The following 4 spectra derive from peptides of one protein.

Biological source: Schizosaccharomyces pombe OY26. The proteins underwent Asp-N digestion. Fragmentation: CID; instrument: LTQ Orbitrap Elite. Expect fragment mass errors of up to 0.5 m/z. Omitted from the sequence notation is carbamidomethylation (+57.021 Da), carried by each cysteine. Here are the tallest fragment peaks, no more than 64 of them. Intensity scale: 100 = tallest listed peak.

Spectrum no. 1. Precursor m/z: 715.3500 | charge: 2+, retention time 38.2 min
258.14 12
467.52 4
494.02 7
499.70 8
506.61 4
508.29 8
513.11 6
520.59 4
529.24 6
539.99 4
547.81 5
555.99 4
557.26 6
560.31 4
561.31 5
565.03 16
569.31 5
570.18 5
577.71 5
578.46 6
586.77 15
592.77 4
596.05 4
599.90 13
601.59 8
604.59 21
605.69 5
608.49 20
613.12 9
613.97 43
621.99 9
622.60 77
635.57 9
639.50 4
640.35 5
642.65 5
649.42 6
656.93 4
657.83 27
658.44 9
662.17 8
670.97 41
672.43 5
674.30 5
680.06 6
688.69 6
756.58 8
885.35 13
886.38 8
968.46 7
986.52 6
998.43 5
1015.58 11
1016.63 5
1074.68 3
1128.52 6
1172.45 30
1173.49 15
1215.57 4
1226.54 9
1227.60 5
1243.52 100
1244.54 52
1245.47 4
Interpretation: DIKRENETGEAPA (high)
Explained peaks: 258.14 y3; 513.11 b4; 586.77 b10^2; 601.59 y11^2; 622.60 b11^2; 657.83 y12^2; 670.97 b12^2; 674.30 y7; 885.35 b7; 886.38 b7 13C; 968.46 b8-H2O; 986.52 b8; 1172.45 b10; 1173.49 b10 13C; 1215.57 a11; 1226.54 b11-NH3; 1227.60 b11-NH3 13C; 1243.52 b11; 1244.54 b11 13C

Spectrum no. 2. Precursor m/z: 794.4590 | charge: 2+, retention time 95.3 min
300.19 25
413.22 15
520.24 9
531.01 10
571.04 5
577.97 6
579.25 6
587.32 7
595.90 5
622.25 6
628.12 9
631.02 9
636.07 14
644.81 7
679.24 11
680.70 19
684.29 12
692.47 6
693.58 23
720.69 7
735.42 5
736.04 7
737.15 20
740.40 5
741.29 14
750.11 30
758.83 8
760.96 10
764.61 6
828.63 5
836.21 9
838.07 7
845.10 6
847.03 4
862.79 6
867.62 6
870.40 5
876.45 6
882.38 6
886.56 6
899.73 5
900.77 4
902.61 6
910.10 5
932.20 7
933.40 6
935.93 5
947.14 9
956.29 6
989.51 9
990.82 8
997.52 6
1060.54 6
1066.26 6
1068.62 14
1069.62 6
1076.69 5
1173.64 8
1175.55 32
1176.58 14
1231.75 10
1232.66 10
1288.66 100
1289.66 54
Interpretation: DIKYAERISVLPLA (high)
Explained peaks: 300.19 y3; 413.22 y4; 520.24 b4; 680.70 y12^2; 692.47 a6; 693.58 b12^2; 737.15 y13^2; 750.11 b13^2; 876.45 b7; 989.51 b8; 997.52 y9; 1068.62 y10; 1069.62 y10 13C; 1175.55 b10; 1176.58 b10 13C; 1231.75 y11; 1288.66 b11; 1289.66 b11 13C

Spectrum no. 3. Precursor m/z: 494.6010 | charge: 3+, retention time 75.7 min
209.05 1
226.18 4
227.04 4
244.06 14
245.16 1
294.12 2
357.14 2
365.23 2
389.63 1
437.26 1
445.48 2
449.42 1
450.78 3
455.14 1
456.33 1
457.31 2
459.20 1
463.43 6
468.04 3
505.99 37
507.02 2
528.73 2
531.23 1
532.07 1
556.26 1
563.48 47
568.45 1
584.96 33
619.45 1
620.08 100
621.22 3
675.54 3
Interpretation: DQIDPALMRPGRL (high)
Explained peaks: 226.18 b2-H2O; 244.06 b2; 505.99 y9^2; 563.48 y10^2; 620.08 y11^2

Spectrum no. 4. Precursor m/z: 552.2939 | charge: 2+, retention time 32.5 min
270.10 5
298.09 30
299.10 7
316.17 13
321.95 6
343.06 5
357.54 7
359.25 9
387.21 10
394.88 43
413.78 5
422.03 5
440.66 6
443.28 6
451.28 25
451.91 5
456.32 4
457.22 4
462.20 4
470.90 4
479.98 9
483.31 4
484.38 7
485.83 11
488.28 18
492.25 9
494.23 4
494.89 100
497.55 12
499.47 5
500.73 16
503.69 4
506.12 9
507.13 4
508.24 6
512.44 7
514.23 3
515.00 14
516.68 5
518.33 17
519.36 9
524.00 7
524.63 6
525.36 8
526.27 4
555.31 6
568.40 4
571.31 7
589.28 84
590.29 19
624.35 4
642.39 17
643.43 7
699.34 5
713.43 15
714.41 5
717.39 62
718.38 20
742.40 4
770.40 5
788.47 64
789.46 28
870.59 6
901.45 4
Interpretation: DSIAKARGASAG (high)
Explained peaks: 298.09 b3-H2O; 316.17 b3; 359.25 a4 or y8^2; 387.21 b4; 394.88 y9^2; 451.28 y10^2; 485.83 y11-H2O^2; 494.89 y11^2; 515.00 b11^2; 518.33 y6; 568.40 b6-H2O; 571.31 y7-H2O; 589.28 y7; 590.29 y7 13C; 699.34 y8-H2O; 717.39 y8; 718.38 y8 13C; 742.40 b7; 770.40 y9-H2O; 788.47 y9; 789.46 y9 13C; 870.59 b9; 901.45 y10

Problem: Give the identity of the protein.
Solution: Cell division cycle protein 48 (cdc48, Q9P3A7).

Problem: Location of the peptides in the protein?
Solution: DIKYAERISVLPLA (127-140), DSIAKARGASAG (600-611), DQIDPALMRPGRL (646-658), DIKRENETGEAPA (725-737).

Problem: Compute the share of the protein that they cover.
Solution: 6% of the protein: 52 of 815 residues.